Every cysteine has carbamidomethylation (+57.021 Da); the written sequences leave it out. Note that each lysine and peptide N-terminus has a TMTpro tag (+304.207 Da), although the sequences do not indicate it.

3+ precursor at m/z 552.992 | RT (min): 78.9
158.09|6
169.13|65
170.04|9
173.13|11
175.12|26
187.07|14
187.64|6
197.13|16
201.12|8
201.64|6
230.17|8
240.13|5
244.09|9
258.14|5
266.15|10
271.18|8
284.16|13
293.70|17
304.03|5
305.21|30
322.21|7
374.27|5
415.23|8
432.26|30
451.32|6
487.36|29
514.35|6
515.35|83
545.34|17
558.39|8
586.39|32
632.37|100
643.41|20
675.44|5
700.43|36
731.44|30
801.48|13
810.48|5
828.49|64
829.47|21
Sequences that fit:
#1 PLAGGEPVSLGSLR - very high, 99%
Modified residues: only the fixed ones | Formula: C67[13C]7H126N18[15N]2O22 | Monoisotopic mass: 1655.9531 Da | Backbone bonds with an ion: 10 of 13 | Observed mass: 1655.954 Da | Residues whose order the peaks leave open: P1-L2, G11-L13
Explained peaks: y6 at 632.37, b2 at 515.35, internal PV-CO at 169.13, y8 at 828.49, b5 at 700.43, b3 at 586.39, y7 at 731.44, whole tag at 305.21, y4 at 432.26, a2 at 487.36, y1 at 175.12, b6 at 829.47, b4 at 643.41, y5 at 545.34, internal PV at 197.13, internal GE at 187.07, internal PVS at 284.16, a6 at 801.48, internal SL-CO at 173.13, internal PVS-H2O at 266.15, internal GGE at 244.09, a3 at 558.39, internal SL at 201.12, y2-NH3 at 271.18, y4-NH3 at 415.23, y1-NH3 at 158.09, internal SLG-H2O at 240.13, a1 at 374.27, internal SLG at 258.14, y8-H2O at 810.48

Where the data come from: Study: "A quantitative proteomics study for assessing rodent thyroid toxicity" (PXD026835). organism=Rattus norvegicus. Experimental condition: strain: Wistar (RjHan:WI), male; material: liver; fraction: 1. Proteins were subjected to digestion with trypsin. For these measurements the instrument was Q Exactive HF and fragmentation was done by HCD.